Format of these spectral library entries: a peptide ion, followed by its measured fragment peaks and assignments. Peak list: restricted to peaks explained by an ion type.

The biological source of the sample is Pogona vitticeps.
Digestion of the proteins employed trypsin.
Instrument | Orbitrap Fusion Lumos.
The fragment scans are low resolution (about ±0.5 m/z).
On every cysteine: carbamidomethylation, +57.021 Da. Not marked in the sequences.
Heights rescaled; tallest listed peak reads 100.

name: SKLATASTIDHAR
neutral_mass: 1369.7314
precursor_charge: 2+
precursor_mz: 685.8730
productMz: [175.49, 198.49, 216.47, 311.50, 329.51, 372.49, 383.49, 400.53, 483.53, 498.60, 501.52, 522.13, 554.50, 572.53, 578.67, 611.54, 659.55, 676.93, 712.53, 781.55, 799.58, 852.54, 853.46, 870.55, 953.61, 971.61, 988.64, 1024.57, 1042.61, 1125.64, 1137.63, 1155.63, 1196.65]
relInt: [3, 3, 21, 14, 16, 2, 24, 14, 5, 7, 5, 6, 4, 6, 16, 6, 3, 12, 12, 2, 41, 3, 1, 48, 6, 81, 7, 11, 100, 2, 8, 78, 3]
assignment: ["y1", "b2-H2O", "b2", "b3-H2O", "b3", "a4", "y3 or b4-NH3", "b4 or y7^2+", "b5-H2O", "y4", "b5", "y10^2+", "b6-H2O", "b6", "y11^2+", "y5", "b7", "parent-H2O^2+", "y6", "y7-H2O", "y7", "y8-H2O", "y8-H2O M+1", "y8", "y9-H2O", "y9", "b10", "y10-H2O", "y10", "b11", "y11-H2O", "y11", "b12"]
Est. probability: 99%

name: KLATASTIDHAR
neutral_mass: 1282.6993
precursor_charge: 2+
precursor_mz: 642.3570
productMz: [175.17, 224.23, 242.27, 246.23, 285.34, 295.28, 313.29, 383.26, 396.40, 414.35, 457.45, 467.41, 485.38, 498.39, 521.86, 555.41, 572.47, 578.58, 611.45, 612.58, 633.70, 673.56, 712.46, 768.50, 786.58, 799.46, 852.51, 870.49, 883.50, 901.60, 953.59, 971.54, 1024.59, 1042.54, 1109.65, 1137.63, 1155.63]
relInt: [4, 3, 5, 2, 2, 4, 7, 24, 4, 4, 2, 3, 6, 6, 11, 3, 3, 9, 9, 2, 36, 3, 13, 2, 2, 37, 2, 34, 3, 14, 4, 49, 8, 100, 4, 4, 41]
assignment: ["y1", "b2-H2O", "b2", "y2", "a3", "b3-H2O", "b3", "y3", "b4-H2O", "b4", "a5", "b5-H2O", "b5", "y4", "y10^2+", "b6-NH3", "b6", "y11^2+", "y5", "y5 M+1", "parent-H2O^2+", "b7", "y6", "b8-H2O", "b8", "y7", "y8-H2O", "y8", "b9-H2O", "b9", "y9-H2O", "y9", "y10-H2O", "y10", "b11", "y11-H2O", "y11"]
Est. probability: 99%